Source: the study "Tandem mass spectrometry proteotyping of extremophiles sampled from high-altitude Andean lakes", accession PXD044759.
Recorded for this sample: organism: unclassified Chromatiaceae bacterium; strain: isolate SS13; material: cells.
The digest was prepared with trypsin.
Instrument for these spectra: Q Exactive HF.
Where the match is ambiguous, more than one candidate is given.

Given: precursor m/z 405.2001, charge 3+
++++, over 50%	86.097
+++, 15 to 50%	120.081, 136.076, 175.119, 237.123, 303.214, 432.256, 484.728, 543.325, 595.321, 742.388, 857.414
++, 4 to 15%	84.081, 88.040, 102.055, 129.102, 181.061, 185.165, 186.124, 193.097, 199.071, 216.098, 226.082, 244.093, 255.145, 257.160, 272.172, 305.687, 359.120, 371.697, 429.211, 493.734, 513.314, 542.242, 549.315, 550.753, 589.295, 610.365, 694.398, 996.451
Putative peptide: INEDFYEKR - 99%
Modifications: none
Calculated mass: 1212.5775 Da
Precursor mass error: +0.8 ppm
Bonds covered: 8 of 8
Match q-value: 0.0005
Precursor neutral mass: 1212.578 Da
Order not fixed by the main ion series: none
Peak assignments: 175.119 (y1), 303.214 (y2), 432.256 (y3), 595.321 (y4), 742.388 (y5), 371.697 (y5++), 857.414 (y6), 429.211 (y6++), 493.734 (y7++), 550.753 (y8++), 484.728 (y7-H2O++), 542.242 (y8-NH3++), 216.098 (internal NE-CO), 226.082 (internal NE-H2O), 244.093 (internal NE), 359.120 (internal NED), 84.081 (immonium K-NH3), 86.097 (immonium L/I), 88.040 (immonium D), 102.055 (immonium E), 120.081 (immonium F), 136.076 (immonium Y)